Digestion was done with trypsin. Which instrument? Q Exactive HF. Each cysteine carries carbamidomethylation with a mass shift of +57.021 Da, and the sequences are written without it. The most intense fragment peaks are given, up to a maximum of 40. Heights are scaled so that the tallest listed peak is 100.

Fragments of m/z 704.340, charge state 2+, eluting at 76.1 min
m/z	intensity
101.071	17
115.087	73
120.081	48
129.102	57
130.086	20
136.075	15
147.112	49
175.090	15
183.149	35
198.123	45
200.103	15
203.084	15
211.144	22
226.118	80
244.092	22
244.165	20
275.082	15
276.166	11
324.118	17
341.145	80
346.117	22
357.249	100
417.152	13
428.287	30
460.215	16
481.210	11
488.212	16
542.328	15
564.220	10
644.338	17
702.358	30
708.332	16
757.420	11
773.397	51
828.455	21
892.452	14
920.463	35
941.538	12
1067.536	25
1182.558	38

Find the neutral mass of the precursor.
With 1.00728 as the proton mass, (m/z − 1.00728) × 2 = 1406.665 Da.

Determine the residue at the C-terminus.
K, that is, lysine.

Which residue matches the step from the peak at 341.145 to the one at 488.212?
The step is 147.067; phenylalanine (F) has residue mass 147.068 and matches it.

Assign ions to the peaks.
101.071 immonium Q | 120.081 immonium F | 129.102 y1-18 | 130.086 y1-17 | 147.112 y1 | 183.149 PI-28 internal | 198.123 a2 | 211.144 PI internal | 226.118 b2 | 244.092 QD internal | 275.082 CN internal | 324.118 b3-17 | 341.145 b3 | 346.117 ACN internal | 357.249 y3 | 417.152 ACNA internal | 428.287 y4 | 460.215 a4 | 481.210 DFFA internal | 488.212 b4 | 542.328 y5 | 702.358 y6 | 773.397 y7 | 920.463 y8 | 1067.536 y9 | 1182.558 y10

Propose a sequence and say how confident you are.
PQDFFACNAPIK (prob. 99%)